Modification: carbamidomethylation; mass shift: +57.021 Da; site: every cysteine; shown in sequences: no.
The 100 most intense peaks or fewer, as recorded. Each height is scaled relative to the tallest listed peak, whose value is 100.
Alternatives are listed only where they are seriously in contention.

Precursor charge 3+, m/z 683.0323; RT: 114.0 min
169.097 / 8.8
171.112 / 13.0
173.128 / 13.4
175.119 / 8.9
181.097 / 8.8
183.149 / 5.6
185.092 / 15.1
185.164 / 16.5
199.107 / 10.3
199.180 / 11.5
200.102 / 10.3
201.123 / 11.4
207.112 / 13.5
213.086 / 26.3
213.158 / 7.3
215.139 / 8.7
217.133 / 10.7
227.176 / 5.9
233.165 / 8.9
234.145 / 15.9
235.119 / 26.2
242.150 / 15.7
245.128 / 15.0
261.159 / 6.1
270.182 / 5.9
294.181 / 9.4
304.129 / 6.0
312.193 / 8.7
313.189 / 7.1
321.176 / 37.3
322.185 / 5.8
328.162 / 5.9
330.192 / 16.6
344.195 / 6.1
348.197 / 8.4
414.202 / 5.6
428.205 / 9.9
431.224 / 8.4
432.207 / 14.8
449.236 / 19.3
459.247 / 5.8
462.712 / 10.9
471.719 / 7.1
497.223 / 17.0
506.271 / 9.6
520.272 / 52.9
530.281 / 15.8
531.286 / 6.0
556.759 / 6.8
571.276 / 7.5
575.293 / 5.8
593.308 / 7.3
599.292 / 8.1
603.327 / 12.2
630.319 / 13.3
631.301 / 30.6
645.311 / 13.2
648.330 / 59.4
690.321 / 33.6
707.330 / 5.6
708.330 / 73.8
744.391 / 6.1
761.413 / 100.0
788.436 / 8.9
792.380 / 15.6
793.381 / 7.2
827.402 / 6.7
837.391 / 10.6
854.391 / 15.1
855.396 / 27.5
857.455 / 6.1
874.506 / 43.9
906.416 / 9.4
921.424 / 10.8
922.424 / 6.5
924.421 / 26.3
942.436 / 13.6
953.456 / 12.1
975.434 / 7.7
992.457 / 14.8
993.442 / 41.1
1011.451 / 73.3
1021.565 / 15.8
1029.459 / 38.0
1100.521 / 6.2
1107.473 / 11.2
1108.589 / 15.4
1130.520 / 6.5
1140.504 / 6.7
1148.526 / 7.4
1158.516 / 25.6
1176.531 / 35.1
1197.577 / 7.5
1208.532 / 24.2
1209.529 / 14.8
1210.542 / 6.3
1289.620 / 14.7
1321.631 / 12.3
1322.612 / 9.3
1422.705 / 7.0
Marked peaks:
- 175.12: y1
- 506.27: y4
- 603.33: y5
- 788.44: y7
- 1422.71: y13
- 213.16: b2
- 270.18: b3
- 245.13: y4-NH3++
- 185.16: a2
Rank 1: IVGLEIGADDYLGKPFSPR, probability 0.90
Modifications: none; Molecular formula: C94H147N23O28; Calculated monoisotopic mass: 2046.0786 Da; Error: -1.7 ppm; Intensity explained: 6%; Source protein: DNA-binding response regulator in two-component regulatory system with EnvZ (ompR, Q1LR25); Location: 94-112
Another precursor seems to contribute: HPLSASDFSSFLLQAQSSK (3+, m/z 684.01): y2 234.15, b2 235.12, y3 321.18, y4 449.24, y5 520.27, b6 593.31, y6 648.33, b7 708.33, y7 761.41, b8 855.40, y8 874.51, b9 942.44, y9 1021.57, b10 1029.46, b11 1176.53, b12 1289.62

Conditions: The sample was sourced from Cupriavidus metallidurans CH34. Sample conditions: medium: Tris-buffered mineral salt medium with sodium gluconate. Enzymatic digestion was performed using trypsin. Instrument: Orbitrap Exploris 480, HCD.